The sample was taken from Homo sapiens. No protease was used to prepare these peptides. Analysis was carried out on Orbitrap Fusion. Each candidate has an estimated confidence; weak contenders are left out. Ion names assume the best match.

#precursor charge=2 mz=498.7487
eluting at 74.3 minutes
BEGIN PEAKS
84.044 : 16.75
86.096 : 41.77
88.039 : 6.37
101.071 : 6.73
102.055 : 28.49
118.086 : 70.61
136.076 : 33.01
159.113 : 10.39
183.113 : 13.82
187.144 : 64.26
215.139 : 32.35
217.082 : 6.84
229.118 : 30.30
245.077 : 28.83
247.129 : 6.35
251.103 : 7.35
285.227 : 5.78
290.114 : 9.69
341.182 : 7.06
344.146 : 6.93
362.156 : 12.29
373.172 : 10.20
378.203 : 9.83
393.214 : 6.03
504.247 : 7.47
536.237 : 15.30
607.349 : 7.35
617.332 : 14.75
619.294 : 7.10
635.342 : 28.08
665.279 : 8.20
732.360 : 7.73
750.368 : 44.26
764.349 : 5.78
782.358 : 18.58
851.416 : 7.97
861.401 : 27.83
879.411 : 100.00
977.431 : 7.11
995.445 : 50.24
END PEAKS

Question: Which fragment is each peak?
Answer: 879.411 b8, 118.086 y1, 187.144 a2, 750.368 b7, 86.096 imm(L/I), 136.076 imm(Y), 215.139 b2, 229.118 y2-H2O, 245.077 internal DE, 102.055 imm(E), 635.342 b6, 861.401 b8-H2O, 782.358 y7, 84.044 imm(E-H2O), 617.332 b6-H2O, 362.156 y3, 373.172 internal SGLD, 378.203 b3, 851.416 a8, 732.360 b7-H2O, 504.247 b5-H2O, 251.103 internal YS, 607.349 a6, 619.294 y6, 344.146 y3-H2O, 217.082 internal DE-CO, 88.039 imm(D), 247.129 y2, 764.349 y7-H2O

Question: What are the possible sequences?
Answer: TLYSGLDEV
Reliability: 99%
Lower-ranked matches: -

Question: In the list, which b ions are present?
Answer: b2, b3, b6, b7 and b8.

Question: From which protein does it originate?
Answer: Cyclic AMP-dependent transcription factor ATF-6 beta (ATF6B, Q99941), residues 33 to 41.